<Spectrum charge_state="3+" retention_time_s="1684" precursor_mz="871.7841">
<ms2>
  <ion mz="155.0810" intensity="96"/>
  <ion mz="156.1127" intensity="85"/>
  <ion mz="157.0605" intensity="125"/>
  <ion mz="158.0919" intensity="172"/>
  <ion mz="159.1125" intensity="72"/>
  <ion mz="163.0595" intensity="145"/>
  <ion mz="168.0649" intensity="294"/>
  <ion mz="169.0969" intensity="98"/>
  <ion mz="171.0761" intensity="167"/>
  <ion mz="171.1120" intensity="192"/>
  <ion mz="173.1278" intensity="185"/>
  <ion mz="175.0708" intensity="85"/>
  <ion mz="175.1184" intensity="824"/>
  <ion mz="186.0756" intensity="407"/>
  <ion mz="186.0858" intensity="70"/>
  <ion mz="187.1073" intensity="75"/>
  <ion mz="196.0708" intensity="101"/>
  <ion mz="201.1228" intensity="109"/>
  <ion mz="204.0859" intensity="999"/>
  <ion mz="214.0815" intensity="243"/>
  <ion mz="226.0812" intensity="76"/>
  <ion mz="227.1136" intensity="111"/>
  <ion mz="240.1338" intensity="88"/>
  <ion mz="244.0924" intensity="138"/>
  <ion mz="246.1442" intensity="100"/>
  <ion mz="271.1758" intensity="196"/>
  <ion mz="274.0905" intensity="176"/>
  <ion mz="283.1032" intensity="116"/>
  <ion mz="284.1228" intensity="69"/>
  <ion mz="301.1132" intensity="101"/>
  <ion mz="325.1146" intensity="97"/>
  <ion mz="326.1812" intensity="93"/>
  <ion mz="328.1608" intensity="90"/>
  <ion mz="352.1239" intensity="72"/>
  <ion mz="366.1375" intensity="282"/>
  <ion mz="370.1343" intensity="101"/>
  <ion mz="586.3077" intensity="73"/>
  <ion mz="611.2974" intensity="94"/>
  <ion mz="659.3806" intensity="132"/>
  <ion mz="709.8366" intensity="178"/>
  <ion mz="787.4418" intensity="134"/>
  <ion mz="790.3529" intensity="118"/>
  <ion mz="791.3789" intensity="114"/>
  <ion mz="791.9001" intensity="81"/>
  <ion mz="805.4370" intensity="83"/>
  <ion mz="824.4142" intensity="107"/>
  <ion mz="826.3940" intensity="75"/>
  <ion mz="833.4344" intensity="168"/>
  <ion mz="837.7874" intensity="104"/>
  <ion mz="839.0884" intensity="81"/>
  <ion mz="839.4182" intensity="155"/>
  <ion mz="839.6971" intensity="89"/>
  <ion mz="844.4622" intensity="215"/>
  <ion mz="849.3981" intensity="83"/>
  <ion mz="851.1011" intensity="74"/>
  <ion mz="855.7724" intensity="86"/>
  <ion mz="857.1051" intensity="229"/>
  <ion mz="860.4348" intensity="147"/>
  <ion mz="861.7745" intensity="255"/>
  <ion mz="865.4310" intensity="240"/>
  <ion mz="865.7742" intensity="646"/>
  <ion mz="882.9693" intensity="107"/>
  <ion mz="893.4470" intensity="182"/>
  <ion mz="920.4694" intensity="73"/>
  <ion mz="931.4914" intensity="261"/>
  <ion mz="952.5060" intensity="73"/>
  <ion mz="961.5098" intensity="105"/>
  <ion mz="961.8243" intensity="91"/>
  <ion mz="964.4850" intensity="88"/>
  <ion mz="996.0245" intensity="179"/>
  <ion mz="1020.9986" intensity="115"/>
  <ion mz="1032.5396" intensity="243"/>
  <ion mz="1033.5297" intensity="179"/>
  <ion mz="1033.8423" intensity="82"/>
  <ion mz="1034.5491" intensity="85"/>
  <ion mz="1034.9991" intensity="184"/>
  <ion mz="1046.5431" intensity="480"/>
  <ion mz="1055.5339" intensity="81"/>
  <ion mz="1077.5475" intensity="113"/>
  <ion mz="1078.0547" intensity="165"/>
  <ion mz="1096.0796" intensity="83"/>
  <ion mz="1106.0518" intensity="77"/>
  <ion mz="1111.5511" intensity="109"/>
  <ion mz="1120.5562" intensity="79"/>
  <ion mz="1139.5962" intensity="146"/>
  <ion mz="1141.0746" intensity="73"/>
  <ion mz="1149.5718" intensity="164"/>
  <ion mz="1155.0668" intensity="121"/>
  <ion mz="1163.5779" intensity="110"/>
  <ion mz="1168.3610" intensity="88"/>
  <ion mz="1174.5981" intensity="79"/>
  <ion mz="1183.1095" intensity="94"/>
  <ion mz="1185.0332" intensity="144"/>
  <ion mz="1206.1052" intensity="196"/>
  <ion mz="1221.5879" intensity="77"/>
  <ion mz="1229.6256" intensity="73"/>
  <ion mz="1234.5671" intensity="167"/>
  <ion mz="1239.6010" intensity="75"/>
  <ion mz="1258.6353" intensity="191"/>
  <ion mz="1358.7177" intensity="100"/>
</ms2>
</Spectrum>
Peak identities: y1 = 175.1184, y7 = 659.3806, y9 = 787.4418, y10 = 844.4622, y11 = 931.4914, y12 = 1032.5396, y17²⁺ = 833.4344, y18²⁺ = 882.9693, b9 = 849.3981, b12 = 1239.6010, b22²⁺ = 1034.9991, b25²⁺ = 1163.5779, y1-NH3 = 158.0919, y2-NH3 = 271.1758, y13-NH3²⁺ = 586.3077, y14-NH3 = 1258.6353, y19-NH3²⁺ = 952.5060, y20-NH3²⁺ = 996.0245, y21-NH3²⁺ = 1046.5431, y22-NH3²⁺ = 1096.0796, y23-NH3²⁺ = 1139.5962, y24-NH3²⁺ = 1183.1095, b3-H2O = 214.0815, b4-H2O = 301.1132, b12-H2O = 1221.5879, b12-H2O²⁺ = 611.2974, b25-NH3²⁺ = 1155.0668, p-H2O³⁺ = 865.7742, internal GGA = 186.0858
Likeliest peptide: GSSSSVTSRVYQVSRTSGGAGGLGSLR
Probability correct: 90%
Mods: none
Mass error: +1.5 ppm
Explained intensity: 36%
Backbone bonds with an ion: 11 of 26
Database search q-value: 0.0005
Neutral mass: 2612.330 Da
Residues whose order the peaks leave open: G1-R9, Y11-Q12, V13-R15, G19-A20, L23-S25

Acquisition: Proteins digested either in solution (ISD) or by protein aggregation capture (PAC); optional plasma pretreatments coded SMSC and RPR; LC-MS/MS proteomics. Peptides were produced with trypsin as the protease. Method used for fragmentation: HCD.